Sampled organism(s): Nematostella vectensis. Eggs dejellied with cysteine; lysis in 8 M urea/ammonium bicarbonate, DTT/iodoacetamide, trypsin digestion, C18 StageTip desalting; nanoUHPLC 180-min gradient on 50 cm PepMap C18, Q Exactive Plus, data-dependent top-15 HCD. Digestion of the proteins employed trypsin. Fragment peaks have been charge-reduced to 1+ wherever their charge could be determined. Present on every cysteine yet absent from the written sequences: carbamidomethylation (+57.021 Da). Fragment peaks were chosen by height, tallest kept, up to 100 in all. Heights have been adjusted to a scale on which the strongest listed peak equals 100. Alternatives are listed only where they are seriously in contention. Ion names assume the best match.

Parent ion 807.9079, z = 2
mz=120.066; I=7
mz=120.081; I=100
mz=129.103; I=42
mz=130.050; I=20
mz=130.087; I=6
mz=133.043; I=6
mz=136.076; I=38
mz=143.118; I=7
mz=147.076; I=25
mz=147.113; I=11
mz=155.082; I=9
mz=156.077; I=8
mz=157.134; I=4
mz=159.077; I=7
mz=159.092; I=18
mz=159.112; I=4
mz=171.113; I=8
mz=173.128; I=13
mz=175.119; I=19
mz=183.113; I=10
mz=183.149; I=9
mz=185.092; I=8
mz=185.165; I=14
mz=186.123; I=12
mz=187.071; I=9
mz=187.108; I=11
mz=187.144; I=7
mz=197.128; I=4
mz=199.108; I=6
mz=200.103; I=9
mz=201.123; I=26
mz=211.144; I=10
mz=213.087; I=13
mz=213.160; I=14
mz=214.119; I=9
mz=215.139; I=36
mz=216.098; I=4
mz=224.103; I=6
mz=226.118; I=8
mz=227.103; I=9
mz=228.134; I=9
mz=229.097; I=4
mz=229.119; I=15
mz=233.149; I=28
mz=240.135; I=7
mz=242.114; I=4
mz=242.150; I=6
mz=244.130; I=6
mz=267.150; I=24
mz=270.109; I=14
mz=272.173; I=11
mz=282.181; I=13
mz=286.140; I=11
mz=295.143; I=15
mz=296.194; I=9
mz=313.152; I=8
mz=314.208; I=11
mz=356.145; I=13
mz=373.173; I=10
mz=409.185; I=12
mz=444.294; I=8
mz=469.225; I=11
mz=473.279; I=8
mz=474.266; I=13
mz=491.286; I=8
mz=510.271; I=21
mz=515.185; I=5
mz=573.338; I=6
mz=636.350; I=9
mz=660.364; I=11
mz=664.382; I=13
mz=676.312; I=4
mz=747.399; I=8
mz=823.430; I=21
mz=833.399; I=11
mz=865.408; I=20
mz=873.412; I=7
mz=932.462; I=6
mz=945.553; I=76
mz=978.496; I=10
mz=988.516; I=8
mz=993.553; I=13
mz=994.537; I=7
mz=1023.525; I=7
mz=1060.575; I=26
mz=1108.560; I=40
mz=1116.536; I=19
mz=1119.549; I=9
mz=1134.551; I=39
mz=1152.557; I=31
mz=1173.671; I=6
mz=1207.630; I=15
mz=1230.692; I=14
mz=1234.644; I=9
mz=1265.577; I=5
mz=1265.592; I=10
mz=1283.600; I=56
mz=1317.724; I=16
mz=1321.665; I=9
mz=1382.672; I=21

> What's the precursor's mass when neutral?
Mass (neutral) 1613.801 Da, computed as (m/z − 1.00728) × 2.

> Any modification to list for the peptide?
Nope.

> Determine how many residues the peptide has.
It has 14 residues.

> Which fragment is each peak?
120.066 y1; 233.149 y2; 510.271 b4; 865.408 b7; 978.496 b8; 1152.557 b10; 1283.600 b11; 1382.672 b12; 215.139 y2-H2O; 314.208 y3-H2O; 199.108 b2-NH3; 1134.551 b10-H2O; 1265.592 b11-H2O; 356.145 int. PEE; 120.081 imm F

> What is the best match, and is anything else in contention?
#1 KSFFPEEISSMVLT	near certain, 99%